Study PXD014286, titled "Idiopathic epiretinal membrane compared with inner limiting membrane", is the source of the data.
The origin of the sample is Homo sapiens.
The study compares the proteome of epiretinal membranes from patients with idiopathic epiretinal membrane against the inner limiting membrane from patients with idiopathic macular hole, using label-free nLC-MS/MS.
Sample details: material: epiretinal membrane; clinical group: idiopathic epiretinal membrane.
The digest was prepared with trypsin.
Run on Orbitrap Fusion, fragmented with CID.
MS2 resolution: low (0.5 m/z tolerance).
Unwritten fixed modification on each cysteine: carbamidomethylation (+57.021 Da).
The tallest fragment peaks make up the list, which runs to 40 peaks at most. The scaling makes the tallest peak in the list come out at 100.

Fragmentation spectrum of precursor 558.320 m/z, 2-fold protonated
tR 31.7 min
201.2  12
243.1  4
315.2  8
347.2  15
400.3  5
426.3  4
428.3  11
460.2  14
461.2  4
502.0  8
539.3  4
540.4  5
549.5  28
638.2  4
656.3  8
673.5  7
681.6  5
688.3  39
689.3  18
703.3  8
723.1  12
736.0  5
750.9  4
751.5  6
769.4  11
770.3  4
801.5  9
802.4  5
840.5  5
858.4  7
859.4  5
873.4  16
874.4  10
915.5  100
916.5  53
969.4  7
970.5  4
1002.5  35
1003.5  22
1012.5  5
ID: ASVGLEVLAEK
How sure: 0.99
Formula: C49H86N12O17
Matched intensity: 39%
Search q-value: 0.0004
Measured neutral mass: 1114.625 Da
Stretches of unproven order: A1-V3, E6-V7, A9-E10
Annotated peaks: b4 = 315.2 | y3 = 347.2 | a5 = 400.3 | b5 = 428.3 | y4 = 460.2 | y4 isotope = 461.2 | b6-H2O = 539.3 | prec-H2O^2 = 549.5 | b7-H2O = 638.2 | b7 = 656.3 | y6 = 688.3 | y6 isotope = 689.3 | b8-H2O = 751.5 | b8 = 769.4 | b8 isotope = 770.3 | y7 = 801.5 | y7 isotope = 802.4 | y8 = 858.4 | b10 = 969.4 | b10 isotope = 970.5